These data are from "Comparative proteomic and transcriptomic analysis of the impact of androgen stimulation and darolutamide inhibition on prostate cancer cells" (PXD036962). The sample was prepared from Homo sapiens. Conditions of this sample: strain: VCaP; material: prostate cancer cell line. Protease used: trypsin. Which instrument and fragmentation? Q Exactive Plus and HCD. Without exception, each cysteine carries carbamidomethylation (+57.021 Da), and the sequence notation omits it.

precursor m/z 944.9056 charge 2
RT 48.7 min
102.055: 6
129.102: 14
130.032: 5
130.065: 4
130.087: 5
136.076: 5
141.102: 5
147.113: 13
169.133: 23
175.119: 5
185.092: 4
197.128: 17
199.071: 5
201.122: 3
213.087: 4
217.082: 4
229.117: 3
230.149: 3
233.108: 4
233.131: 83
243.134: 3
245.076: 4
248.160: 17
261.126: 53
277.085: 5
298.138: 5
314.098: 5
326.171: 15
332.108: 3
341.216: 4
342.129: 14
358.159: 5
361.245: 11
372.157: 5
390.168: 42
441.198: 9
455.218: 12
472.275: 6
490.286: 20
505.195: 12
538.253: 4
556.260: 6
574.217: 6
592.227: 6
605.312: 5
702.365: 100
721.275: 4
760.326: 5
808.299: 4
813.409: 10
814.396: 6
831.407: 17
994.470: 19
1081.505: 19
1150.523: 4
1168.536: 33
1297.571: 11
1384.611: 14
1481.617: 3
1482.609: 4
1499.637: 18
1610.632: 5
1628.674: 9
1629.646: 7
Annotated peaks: y1 = 147.113 | y2 = 248.160 | y3 = 361.245 | y4 = 490.286 | y5 = 605.312 | y6 = 702.365 | y7 = 831.407 | y8 = 994.470 | y9 = 1081.505 | y10 = 1168.536 | y11 = 1297.571 | y12 = 1384.611 | y13 = 1499.637 | y14 = 1628.674 | b2 = 261.126 | b3 = 390.168 | b4 = 505.195 | b5 = 592.227 | b6 = 721.275 | b7 = 808.299 | y1-H2O = 129.102 | y1-NH3 = 130.087 | y2-H2O = 230.149 | y4-H2O = 472.275 | y10-H2O = 1150.523 | y13-H2O = 1481.617 | y13-NH3 = 1482.609 | b2-CH4SO = 197.128 | b3-CH4SO = 326.171 | b3-H2O = 372.157 | b4-CH4SO = 441.198 | b5-H2O = 574.217 | a2 = 233.131 | internal PD-CO = 185.092 | internal SE-H2O = 199.071 | internal PD = 213.087 | internal SE = 217.082 | internal LE = 243.134 | internal ED = 245.076 | internal EDS-H2O = 314.098 | internal EDS = 332.108 | internal EPD = 342.129 | internal LED = 358.159 | internal PDELT = 556.260 | E immonium = 102.055 | Y immonium = 136.076
Proposed peptide: M[+15.9949]LEDSESSYEPDELTK
Posterior probability: 0.99
Molecular formula: C78H121N17O35S
Monoisotopic mass: 1887.7932 Da
Protein match: Neogenin (NEO1, Q92859)
Residues: 1428-1443